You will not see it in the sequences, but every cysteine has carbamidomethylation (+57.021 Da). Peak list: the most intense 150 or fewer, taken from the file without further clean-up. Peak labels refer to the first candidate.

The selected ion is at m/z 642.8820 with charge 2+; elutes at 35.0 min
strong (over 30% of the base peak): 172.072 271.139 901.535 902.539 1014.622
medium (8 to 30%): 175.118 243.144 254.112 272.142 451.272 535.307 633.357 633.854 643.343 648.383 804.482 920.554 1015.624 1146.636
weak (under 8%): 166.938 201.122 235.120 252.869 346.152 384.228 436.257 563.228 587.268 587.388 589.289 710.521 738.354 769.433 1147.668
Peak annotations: 535.307: y5, 804.482: y8 +GVL, 901.535: y9 +P, 451.272: y9^2, 1014.622: y10 +L, 172.072: b2 +NG, 271.139: b3 +V, 384.228: b4 +L, 254.112: b3-17, 243.144: a3, 201.122: LS internal, 272.142: b3 13C, 902.539: y9 13C, 1015.624: y10 13C
Likeliest peptide: NGVLPGVLSLSTK
ID confidence: 99%
Mods: none
Chemical formula: C57H101N15O18
Mass error: +3.5 ppm
Backbone bonds with an ion: 5 of 12
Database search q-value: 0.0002
Measured neutral mass: 1283.749 Da

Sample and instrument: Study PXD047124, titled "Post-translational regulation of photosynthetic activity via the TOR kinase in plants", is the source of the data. Sample origin: Nicotiana benthamiana. The sample: material: leaf; treatment: biotin labelling; extract: streptavidin enrichment of biotinylated proteins. The digesting enzyme was trypsin. Acquisition details: instrument Q Exactive, fragmentation HCD.